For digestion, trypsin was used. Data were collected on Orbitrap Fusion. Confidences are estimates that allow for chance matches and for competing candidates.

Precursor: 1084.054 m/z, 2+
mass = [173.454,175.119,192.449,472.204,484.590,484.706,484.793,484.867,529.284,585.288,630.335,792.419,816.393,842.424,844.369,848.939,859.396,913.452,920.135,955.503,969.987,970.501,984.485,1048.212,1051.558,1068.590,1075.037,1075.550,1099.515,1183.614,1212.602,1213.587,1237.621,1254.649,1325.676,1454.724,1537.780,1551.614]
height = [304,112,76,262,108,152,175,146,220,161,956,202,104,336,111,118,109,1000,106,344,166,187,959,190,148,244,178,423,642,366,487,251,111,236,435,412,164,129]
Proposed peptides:
- LDNELKELLDAPADTPAWR 0.99
Formula: C96H151N25O32; Calculated monoisotopic mass: 2166.0957 Da; Intensity explained: 78%; Bond coverage: 13 of 18; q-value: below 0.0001; Observed mass: 2166.093 Da
Marked peaks: 175.12 is y1+ | 529.28 is y4+ | 630.34 is y5+ | 816.39 is y7+ | 913.45 is y8+ | 984.49 is y9+ | 1099.52 is y10+ | 1212.60 is y11+ | 1325.68 is y12+ | 1454.72 is y13+ | 969.99 is y17++ | 472.20 is b4+ | 585.29 is b5+ | 842.42 is b7+ | 955.50 is b8+ | 1068.59 is b9+ | 1183.61 is b10+ | 1254.65 is b11+ | 1537.78 is b14+ | 1051.56 is b9-NH3+ | 1237.62 is b11-NH3+ | 1075.04 is prec-H2O++ | 1075.55 is prec-NH3++